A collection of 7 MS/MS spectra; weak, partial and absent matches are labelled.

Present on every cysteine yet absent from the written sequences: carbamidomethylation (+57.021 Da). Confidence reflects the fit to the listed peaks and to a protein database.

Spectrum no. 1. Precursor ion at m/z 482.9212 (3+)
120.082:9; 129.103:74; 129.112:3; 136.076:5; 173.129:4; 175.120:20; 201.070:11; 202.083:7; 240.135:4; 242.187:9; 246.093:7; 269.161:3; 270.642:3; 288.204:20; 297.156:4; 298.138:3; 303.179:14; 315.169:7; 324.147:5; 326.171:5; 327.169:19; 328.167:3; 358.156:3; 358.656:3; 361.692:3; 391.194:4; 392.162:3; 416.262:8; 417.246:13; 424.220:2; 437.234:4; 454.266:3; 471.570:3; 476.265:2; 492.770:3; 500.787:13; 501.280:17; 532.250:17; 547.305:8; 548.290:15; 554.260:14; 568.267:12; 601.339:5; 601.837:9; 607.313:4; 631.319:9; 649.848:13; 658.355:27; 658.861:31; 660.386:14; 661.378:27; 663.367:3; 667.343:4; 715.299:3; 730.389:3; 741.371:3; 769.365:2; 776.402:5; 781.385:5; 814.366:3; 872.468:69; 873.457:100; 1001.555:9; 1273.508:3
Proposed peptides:
  MNSLKPDLMQ[Deamidated]LR - 0.99
Error: +3.3 ppm
Marked peaks:
y(1)	175.120
b(2)	246.093
y(2)	288.204
int NSL-H2O	297.156
int NSL	315.169
int PDL	326.171
y(3)	417.246
y(7)++	437.234
int LKPD	454.266
y(8)-NH3++	492.770
y(8)++	501.280
y(4)	548.290
y(10)++	601.339
y(11)-NH3++	649.848
y(11)++	658.355
y(11)++ 13C	658.861
y(5)	661.378
b(7)-NH3	769.365
y(6)	776.402
y(7)	873.457
y(8)	1001.555

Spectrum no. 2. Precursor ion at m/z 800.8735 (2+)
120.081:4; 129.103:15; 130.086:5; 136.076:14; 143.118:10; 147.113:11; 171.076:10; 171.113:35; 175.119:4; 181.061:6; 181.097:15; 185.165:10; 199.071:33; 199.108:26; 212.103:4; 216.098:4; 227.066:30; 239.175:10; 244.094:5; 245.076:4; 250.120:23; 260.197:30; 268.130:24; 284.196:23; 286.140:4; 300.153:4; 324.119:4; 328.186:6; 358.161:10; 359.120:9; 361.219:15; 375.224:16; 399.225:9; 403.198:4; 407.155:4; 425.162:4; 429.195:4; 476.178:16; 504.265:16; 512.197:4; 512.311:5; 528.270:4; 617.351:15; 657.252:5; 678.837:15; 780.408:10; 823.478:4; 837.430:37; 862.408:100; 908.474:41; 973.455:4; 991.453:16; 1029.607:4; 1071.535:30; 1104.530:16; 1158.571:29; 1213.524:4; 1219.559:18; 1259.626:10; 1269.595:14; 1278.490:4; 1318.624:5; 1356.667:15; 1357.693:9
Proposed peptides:
  [Acetyl]-SDPTSYAGYIEDLK - 0.99
Error: +1.3 ppm
Marked peaks:
y(1)-H2O	129.103
y(1)-NH3	130.086
imm Y	136.076
y(1)	147.113
b(2)-H2O	227.066
b(2)	245.076
y(2)	260.197
int PTS-H2O	268.130
int PTS	286.140
b(3)-H2O	324.119
int IED	358.161
y(3)	375.224
b(4)-H2O	425.162
y(4)	504.265
b(5)-H2O	512.197
y(5)	617.351
y(12)++	678.837
y(6)	780.408
y(7)	837.430
y(8)	908.474
y(9)	1071.535
y(10)	1158.571
y(11)	1259.626
y(12)	1356.667

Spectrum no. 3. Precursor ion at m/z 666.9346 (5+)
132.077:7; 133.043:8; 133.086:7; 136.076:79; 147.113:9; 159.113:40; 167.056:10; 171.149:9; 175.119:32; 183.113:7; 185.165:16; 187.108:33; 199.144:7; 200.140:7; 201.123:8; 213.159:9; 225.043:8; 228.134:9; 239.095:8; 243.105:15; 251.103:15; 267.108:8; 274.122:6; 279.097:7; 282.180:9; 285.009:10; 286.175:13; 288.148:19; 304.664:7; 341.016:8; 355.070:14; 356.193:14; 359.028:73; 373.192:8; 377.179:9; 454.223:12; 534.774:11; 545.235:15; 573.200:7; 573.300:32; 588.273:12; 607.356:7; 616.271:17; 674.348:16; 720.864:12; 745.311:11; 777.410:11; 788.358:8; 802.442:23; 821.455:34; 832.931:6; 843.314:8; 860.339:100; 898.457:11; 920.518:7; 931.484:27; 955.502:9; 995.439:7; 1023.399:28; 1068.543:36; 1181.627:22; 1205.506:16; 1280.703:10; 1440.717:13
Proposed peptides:
  RMPCAEDYLSVVLNQLCVLHEKTPVSDR via the M+1 peak - 0.85
Marked peaks:
imm C(cam)	133.043
imm Y	136.076
int SV-CO	159.113
int VV-CO	171.149
y(1)	175.119
int LS-H2O	183.113
int VL-CO	185.165
int SV	187.108
int VV	199.144
int LN-CO	200.140
int LS	201.123
int VL	213.159
int LN	228.134
int DY-CO	251.103
int HE	267.108
int LC	274.122
int DY	279.097
int SVV	286.175
b(2)	288.148
int LNQ	356.193
int LCV	373.192
y(3)	377.179
y(9)++	534.774
b(4)	545.235
int PCAED	573.200
y(5)	573.300
a(5)	588.273
b(5)	616.271
y(6)	674.348
y(12)++	720.864
b(6)	745.311
y(13)++	777.410
y(7)	802.442
y(14)-NH3++	832.931
b(7)-NH3	843.314
b(7)	860.339
y(15)++	898.457
y(8)	931.484
b(8)	1023.399
y(9)	1068.543
y(10)	1181.627
b(10)-H2O	1205.506
y(11)	1280.703
y(12)	1440.717

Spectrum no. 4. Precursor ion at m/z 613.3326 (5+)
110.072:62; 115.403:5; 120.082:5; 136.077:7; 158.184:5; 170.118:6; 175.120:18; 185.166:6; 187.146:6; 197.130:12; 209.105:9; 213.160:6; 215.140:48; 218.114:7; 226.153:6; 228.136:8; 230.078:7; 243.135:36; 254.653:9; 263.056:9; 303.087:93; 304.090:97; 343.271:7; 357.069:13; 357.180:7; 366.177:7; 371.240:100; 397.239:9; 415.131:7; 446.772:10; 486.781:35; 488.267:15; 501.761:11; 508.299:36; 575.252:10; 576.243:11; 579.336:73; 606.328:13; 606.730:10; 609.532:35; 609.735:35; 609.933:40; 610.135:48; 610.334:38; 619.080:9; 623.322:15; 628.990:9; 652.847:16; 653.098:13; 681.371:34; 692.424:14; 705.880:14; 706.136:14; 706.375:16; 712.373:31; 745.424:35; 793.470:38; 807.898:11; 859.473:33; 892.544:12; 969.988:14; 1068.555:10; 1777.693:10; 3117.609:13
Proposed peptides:
  ELVLHYQHASLVQHNDALTVTLAHPVR via the M+1 peak - 0.45
  ELVLHYQHASLVQHN[Deamidated]DALTVTLAHPVR - 0.20
  ELVLHYQ[Deamidated]HASLVQHNDALTVTLAHPVR - 0.10
  ELVLHYQHASLVQ[Deamidated]HNDALTVTLAHPVR - 0.10
Marked peaks, taking the likeliest candidate:
imm H	110.072
imm Y	136.077
y(1)	175.120
int LV-CO	185.166
int PV	197.130
int HA	209.105
int LV	213.160
a(2)	215.140
int VQ	228.136
int ND	230.078
b(2)	243.135
y(4)++	254.653
y(3)	371.240
y(7)++	397.239
y(8)++	446.772
b(8)-H2O++	501.761
y(4)	508.299
y(5)	579.336
p-H2O^5	609.532
p-NH3^5	609.735
p-NH3^5 13C	609.933
p-NH3^5 13C2	610.135
p-NH3^5 13C3	610.334
b(16)+++	628.990
y(19)+++	681.371
y(6)	692.424
y(7)	793.470
y(8)	892.544
b(17)-NH3++	969.988

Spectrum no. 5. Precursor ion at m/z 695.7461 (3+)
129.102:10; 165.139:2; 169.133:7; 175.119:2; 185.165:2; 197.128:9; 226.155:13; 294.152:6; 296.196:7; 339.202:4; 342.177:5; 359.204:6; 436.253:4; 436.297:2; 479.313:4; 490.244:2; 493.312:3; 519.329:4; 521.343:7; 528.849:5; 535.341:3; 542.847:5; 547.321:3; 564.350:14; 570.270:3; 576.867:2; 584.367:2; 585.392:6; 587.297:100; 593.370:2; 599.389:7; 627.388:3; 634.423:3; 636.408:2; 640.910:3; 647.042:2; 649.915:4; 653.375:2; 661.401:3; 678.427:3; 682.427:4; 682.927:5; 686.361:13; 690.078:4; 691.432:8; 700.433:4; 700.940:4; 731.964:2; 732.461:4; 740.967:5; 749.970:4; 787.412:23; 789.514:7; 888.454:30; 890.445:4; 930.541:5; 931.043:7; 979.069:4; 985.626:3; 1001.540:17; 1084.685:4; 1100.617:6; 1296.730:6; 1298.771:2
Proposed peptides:
  KPPLQPKPVVLTTVPMPSR - 0.99
Error: -0.7 ppm
Marked peaks:
int PV-CO	169.133
y(1)	175.119
int PV	197.128
b(2)	226.155
y(5)++	294.152
int PVV	296.196
int PLQ	339.202
y(3)-NH3	342.177
y(3)	359.204
int PPLQ	436.253
b(4)	436.297
y(4)	490.244
b(9)++	493.312
int PKPVV	521.343
b(10)++	542.847
b(5)-NH3	547.321
b(5)	564.350
y(5)-NH3	570.270
y(5)	587.297
b(11)++	599.389
int PKPVVL	634.423
b(12)-H2O++	640.910
b(12)++	649.915
b(6)	661.401
y(6)	686.361
p-NH3+++	690.078
b(13)-H2O++	691.432
b(13)++	700.433
b(13)++ 13C	700.940
b(14)-H2O++	740.967
b(14)++	749.970
y(7)	787.412
y(8)	888.454
y(17)++	930.541
y(17)++ 13C	931.043
y(18)++	979.069
b(9)	985.626
y(9)	1001.540
b(10)	1084.685
y(10)	1100.617
y(12)	1296.730

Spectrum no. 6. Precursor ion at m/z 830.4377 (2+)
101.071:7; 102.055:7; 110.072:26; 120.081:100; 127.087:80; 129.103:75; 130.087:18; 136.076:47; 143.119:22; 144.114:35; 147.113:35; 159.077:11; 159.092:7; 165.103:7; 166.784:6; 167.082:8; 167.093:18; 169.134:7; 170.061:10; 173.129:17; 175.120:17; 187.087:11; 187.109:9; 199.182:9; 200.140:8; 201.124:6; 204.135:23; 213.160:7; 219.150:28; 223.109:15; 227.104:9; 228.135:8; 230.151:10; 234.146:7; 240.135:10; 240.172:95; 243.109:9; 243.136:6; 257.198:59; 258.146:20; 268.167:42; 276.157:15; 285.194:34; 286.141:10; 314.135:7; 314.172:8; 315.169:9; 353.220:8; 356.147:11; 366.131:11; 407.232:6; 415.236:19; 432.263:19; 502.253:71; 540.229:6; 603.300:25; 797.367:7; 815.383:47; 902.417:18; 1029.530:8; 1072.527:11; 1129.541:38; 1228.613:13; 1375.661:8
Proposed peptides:
  [Carbamyl]-KIFVGGLSPDTPEEK - 0.95
  K[Carbamyl]IFVGGLSPDTPEEK - 0.05
Error: +5.6 ppm
Marked peaks, taking the likeliest candidate:
imm E	102.055
imm F	120.081
y(1)-H2O	129.103
y(1)-NH3	130.087
a(1)	144.114
y(1)	147.113
int LS-CO	173.129
int LS	201.124
int PE	227.104
int GGL	228.135
a(2)	257.198
y(2)-H2O	258.146
b(2)-NH3	268.167
y(2)	276.157
b(2)	285.194
int PDT	314.135
int GGLS	315.169
int PEE	356.147
b(3)-NH3	415.236
b(3)	432.263
y(4)	502.253
int PDTPE	540.229
y(5)	603.300
y(7)-H2O	797.367
y(7)	815.383
y(8)	902.417
y(10)	1072.527
y(11)	1129.541
y(12)	1228.613

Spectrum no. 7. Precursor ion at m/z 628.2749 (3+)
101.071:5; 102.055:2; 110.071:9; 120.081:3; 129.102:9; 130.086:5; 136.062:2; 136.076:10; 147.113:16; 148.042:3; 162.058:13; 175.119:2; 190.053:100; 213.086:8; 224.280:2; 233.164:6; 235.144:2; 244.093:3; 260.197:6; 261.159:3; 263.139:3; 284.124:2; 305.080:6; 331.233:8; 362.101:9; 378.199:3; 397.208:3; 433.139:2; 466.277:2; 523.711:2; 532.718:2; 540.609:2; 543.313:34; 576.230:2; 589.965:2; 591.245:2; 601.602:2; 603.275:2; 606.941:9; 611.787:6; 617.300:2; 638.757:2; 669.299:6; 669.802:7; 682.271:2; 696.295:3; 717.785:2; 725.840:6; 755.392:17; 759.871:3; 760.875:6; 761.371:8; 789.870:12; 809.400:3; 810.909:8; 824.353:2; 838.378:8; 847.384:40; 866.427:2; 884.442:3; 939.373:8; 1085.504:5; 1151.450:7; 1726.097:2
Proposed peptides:
  [Carbamyl]-M[Oxidation]NGALDHSDQPDPDAIK - 0.90
Error: -7.1 ppm
Marked peaks:
imm Q	101.071
imm H	110.071
y(1)-H2O	129.102
y(1)-NH3	130.086
y(1)	147.113
y(2)	260.197
int PDA	284.124
y(3)	331.233
y(7)++	378.199
int PDAI	397.208
y(5)	543.313
y(11)-NH3++	603.275
p-CH4SO+++	606.941
y(11)++	611.787
y(12)++	669.299
y(12)++ 13C	669.802
y(13)++	725.840
y(7)	755.392
y(15)++	789.870
y(16)-NH3++	838.378
y(8)-NH3	866.427
y(10)	1085.504

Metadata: The sample under study is from Homo sapiens. Digestion enzyme: trypsin. Fragmentation method: HCD.